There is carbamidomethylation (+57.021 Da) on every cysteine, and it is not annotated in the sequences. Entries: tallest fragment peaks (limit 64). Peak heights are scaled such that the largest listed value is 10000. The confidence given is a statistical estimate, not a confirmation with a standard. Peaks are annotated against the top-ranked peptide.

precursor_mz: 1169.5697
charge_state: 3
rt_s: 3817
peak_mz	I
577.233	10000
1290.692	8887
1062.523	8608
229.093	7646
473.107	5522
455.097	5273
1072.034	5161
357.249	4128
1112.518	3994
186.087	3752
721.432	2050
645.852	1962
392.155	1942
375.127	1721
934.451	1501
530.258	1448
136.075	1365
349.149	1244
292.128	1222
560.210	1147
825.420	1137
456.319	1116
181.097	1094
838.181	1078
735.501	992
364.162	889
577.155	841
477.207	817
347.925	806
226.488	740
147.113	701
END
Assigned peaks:
m/z 577.233: b5
m/z 1290.692: y11
m/z 229.093: b2
m/z 357.249: y3
m/z 186.087: QG internal
m/z 721.432: y6
m/z 645.852: y11++
m/z 392.155: b3
m/z 375.127: b3-NH3
m/z 136.075: imm(Y)
m/z 349.149: YQG internal
m/z 292.128: QY internal
m/z 560.210: b5-NH3
m/z 456.319: y4
m/z 364.162: a3
m/z 477.207: QYQG internal
m/z 147.113: y1
Top candidate: (+43.01)-GQYQGLSQDPNSLSNLDQDLPNNMIHQVPIK [0.35]; alternatively none of these [0.65]
Neutral mass: 3505.687 Da

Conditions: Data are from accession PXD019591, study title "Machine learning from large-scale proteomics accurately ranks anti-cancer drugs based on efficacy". Organism of origin: Homo sapiens. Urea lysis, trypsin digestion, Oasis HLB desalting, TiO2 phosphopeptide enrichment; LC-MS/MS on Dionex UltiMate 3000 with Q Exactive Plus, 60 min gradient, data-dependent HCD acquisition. Recorded for this sample: material: cancer cell line. Proteolysis was carried out with trypsin. MS used: Q Exactive Plus.